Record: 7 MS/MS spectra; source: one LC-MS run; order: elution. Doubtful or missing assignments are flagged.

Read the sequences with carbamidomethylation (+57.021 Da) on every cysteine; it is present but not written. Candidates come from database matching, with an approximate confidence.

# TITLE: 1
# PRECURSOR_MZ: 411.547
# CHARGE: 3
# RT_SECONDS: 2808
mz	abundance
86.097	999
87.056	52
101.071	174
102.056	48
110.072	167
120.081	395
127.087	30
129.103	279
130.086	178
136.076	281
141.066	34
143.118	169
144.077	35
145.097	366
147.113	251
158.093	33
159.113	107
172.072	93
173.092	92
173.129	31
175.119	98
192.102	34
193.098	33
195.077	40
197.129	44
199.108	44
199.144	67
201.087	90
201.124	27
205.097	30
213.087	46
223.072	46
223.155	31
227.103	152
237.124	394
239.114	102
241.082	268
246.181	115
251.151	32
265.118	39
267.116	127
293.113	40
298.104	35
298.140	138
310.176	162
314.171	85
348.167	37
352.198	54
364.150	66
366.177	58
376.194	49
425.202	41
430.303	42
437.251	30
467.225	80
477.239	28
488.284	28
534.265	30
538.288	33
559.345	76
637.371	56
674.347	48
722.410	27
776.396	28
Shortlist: {"TANGITHIDYK": "probable, 90%"}
Elemental formula: C54H85N15O18 | Calculated monoisotopic mass: 1231.6197 Da | Explained intensity: 45% | Backbone bonds with an ion: 6 of 10 | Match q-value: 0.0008 | Taxon: Staphylococcus aureus | Observed mass: 1231.619 Da | Order taken from the database: T1-A2, N3-I5, T6-H7
Marked peaks: 86.097 imm L/I | 145.097 a2 | 136.076 imm Y | 129.103 y1-H2O | 147.113 y1 | 130.086 y1-NH3 | 110.072 imm H | 310.176 y2 | 173.092 b2 | 467.225 int. THID | 366.177 int. HID | 352.198 int. ITH | 87.056 imm N | 425.202 y3 | 538.288 y4 | 776.396 y6

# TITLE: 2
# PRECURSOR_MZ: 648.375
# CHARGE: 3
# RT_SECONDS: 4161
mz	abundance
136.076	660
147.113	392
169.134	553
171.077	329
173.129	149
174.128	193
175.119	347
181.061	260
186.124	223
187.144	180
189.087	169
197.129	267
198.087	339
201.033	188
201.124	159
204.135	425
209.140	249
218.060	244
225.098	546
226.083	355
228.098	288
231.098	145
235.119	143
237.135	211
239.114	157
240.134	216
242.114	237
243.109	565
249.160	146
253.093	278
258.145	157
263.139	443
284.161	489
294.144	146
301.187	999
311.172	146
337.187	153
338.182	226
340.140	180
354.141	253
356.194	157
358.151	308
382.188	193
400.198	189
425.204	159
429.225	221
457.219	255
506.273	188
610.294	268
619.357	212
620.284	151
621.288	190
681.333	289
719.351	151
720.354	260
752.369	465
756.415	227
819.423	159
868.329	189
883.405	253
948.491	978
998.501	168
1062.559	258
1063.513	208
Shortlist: {"QNIPVGTVVHNIELKPGK": "uncertain, 45%"}
Observed mass: 1942.103 Da
Marked peaks: 301.187 y3 | 243.109 b2 | 225.098 b2-H2O | 284.161 y3-NH3 | 204.135 y2 | 147.113 y1 | 226.083 b2-NH3 | 338.182 b3-H2O | 186.124 y2-H2O | 240.134 int. VGT-H2O | 356.194 b3 | 258.145 int. VGT

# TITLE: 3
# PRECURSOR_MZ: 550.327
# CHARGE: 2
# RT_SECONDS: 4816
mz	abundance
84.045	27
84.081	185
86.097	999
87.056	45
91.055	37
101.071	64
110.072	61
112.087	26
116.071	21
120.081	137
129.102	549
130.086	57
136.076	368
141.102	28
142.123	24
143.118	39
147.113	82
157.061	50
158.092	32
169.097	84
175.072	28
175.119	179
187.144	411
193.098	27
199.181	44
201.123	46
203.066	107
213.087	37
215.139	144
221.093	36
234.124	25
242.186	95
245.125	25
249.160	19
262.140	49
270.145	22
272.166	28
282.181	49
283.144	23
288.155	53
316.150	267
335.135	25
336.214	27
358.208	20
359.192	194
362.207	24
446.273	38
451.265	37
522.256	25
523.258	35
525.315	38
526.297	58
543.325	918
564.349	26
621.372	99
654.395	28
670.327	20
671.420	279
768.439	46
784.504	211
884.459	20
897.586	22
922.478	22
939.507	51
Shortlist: {"SDILKPALSR": "secure, 99%"}
Elemental formula: C48H86N14O15 | Calculated monoisotopic mass: 1098.6397 Da | Explained intensity: 56% | Backbone bonds with an ion: 6 of 9 | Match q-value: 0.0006 | Taxon: Staphylococcus aureus | Observed mass: 1098.639 Da | Order taken from the database: S1-D2, A7-S9
Marked peaks: 86.097 imm L/I | 543.325 y5 | 671.420 y6 | 316.150 b3 | 784.504 y7 | 84.081 imm K-NH3 | 175.119 y1 | 203.066 b2 | 242.186 int. LK | 169.097 int. PA | 526.297 y5-NH3 | 288.155 a3 | 282.181 int. PAL | 201.123 int. LS | 525.315 y5-H2O | 446.273 y4 | 158.092 y1-NH3 | 654.395 y6-NH3 | 272.166 y5++ | 141.102 int. PA-CO | 175.072 a2 | 336.214 y6++ | 112.087 imm R-NH3 | 245.125 y2-NH3 | 897.586 y8 | 358.208 y3-NH3

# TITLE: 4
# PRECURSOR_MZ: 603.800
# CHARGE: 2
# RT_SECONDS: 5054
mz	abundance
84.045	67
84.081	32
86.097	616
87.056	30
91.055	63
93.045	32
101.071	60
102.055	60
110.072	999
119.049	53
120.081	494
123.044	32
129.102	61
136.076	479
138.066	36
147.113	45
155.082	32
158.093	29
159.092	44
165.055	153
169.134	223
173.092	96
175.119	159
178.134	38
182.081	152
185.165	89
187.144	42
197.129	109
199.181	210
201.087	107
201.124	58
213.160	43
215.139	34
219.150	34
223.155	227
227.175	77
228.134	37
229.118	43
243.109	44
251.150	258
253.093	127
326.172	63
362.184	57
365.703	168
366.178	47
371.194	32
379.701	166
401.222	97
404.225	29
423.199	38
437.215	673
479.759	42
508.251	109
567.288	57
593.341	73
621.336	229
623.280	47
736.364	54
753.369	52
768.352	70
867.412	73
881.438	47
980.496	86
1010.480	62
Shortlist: {"PVEISVYEDR": "outside chance, 35%"}
Observed mass: 1205.585 Da
Marked peaks: 86.097 imm L/I | 136.076 imm Y | 169.134 a2 | 175.119 y1 | 197.129 b2 | 768.352 y6 | 84.045 imm E-H2O | 326.172 b3 | 1010.480 y8 | 102.055 imm E | 881.438 y7 | 158.093 y1-NH3

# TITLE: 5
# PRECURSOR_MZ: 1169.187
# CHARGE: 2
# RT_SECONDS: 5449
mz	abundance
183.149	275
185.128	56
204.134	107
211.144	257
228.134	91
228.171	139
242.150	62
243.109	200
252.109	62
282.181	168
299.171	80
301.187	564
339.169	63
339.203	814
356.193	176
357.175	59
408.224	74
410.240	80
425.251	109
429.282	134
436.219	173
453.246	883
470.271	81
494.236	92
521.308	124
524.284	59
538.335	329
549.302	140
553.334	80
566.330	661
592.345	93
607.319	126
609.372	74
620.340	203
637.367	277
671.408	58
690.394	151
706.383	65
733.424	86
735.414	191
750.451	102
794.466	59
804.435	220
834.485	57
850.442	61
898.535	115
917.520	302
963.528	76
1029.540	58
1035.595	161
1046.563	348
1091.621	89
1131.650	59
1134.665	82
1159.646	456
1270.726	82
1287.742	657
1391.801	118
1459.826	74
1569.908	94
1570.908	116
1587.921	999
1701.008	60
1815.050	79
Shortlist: {"ALPLQNIPVGTVVHNIELKPGK": "secure, 99%"}
Elemental formula: C107H181N29O29 | Calculated monoisotopic mass: 2336.3580 Da | Explained intensity: 54% | Backbone bonds with an ion: 13 of 21 | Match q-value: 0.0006 | Taxon: Staphylococcus aureus | Observed mass: 2336.359 Da | Order taken from the database: A1-L2, L4-Q5, P8-V9, G10-V12, N15-I16, E17-L18, G21-K22
Marked peaks: 1587.921 y15 | 453.246 int. PLQN | 339.203 int. PLQ | 566.330 int. PLQNI | 301.187 y3 | 637.367 b6 | 620.340 b6-NH3 | 356.193 int. LQN | 282.181 b3 | 1035.595 y9 | 429.282 y4 | 1391.801 y13 | 1570.908 y15-NH3 | 898.535 y8 | 204.134 y2 | 750.451 b7 | 1569.908 y15-H2O | 494.236 int. HNIE | 733.424 b7-NH3 | 1134.665 y10 | 553.334 int. PVGTVV | 1815.050 y17 | 609.372 a6 | 339.169 int. NIE-H2O | 1701.008 y16 | 357.175 int. NIE | 794.466 y15++ | 671.408 y6 | 185.128 b2

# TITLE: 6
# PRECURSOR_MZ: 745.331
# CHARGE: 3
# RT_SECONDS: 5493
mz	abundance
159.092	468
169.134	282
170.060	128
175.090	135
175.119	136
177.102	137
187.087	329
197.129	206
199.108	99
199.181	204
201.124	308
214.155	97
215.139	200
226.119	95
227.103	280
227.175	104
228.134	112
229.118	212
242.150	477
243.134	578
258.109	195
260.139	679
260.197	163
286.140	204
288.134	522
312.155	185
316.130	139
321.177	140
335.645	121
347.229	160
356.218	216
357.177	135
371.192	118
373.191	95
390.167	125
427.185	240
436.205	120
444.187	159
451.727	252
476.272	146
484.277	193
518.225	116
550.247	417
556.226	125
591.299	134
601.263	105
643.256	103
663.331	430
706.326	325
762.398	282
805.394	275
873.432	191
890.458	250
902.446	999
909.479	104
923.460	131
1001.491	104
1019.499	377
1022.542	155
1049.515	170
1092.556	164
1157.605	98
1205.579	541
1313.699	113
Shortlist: {"MAPEYGATCGFFPVDDESLK": "probable, 90%"}
Elemental formula: C99H144N22O33S2 | Calculated monoisotopic mass: 2232.9708 Da | Explained intensity: 19% | Backbone bonds with an ion: 8 of 19 | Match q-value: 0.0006 | Taxon: Staphylococcus aureus | Observed mass: 2232.971 Da | Order taken from the database: M1-F11, L19-K20
Marked peaks: 902.446 y8 | 706.326 y6 | 805.394 y7 | 451.727 y8++ | 1049.515 y9 | 260.197 y2 | 347.229 y3 | 476.272 y4 | 175.090 a2 | 591.299 y5

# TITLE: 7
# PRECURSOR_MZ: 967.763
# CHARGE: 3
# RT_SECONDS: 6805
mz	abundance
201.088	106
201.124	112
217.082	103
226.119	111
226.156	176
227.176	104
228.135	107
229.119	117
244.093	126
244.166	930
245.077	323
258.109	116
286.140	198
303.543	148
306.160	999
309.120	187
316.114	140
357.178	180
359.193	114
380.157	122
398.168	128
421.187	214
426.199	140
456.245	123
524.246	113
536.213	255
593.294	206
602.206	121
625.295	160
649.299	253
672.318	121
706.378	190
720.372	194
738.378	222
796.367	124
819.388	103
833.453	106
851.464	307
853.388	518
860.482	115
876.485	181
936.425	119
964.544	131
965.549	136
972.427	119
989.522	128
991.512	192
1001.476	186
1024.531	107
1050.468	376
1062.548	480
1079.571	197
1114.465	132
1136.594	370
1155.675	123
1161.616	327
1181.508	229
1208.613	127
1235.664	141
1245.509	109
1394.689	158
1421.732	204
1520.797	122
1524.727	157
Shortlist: {"TDGIHTLILDEADEMMNM(ox)GFIDDMR as its M+2 isotope": "probable, 95%"}
Elemental formula: C120H191N31O44S4 | Calculated monoisotopic mass: 2898.2544 Da | Explained intensity: 44% | Backbone bonds with an ion: 17 of 24 | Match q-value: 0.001 | Taxon: Staphylococcus aureus | Observed mass: 2900.267 Da (M+2 peak) | Order taken from the database: T1-D2, G3-H5, A12-D13, E14-M15, N17-M18, M24-R25
Marked peaks: 306.160 y2 | 853.388 y7 | 1050.468 y9-CH4SO | 851.464 b8 | 536.213 y4 | 649.299 y5 | 1181.508 y10-CH4SO | 738.378 b7 | 421.187 y3 | 286.140 int. DGI | 1079.571 b10 | 720.372 b7-H2O | 625.295 b6 | 1394.689 b13 | 316.114 int. DEA | 965.549 b9 13C | 1114.465 y9 | 964.544 b9 | 1208.613 b11 | 796.367 y6 | 936.425 y8-CH4SO | 524.246 b5 | 1245.509 y10 | 833.453 b8-H2O | 217.082 b2

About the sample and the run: Source species: Staphylococcus aureus. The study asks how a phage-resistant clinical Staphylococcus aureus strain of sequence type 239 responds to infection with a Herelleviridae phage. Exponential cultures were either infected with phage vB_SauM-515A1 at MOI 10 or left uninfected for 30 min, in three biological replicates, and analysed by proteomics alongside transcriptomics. The sample: strain: SA191REV (sequence type 239); material: cells; medium: LB. Peptides were generated by digestion with trypsin. Recorded on Q Exactive HF.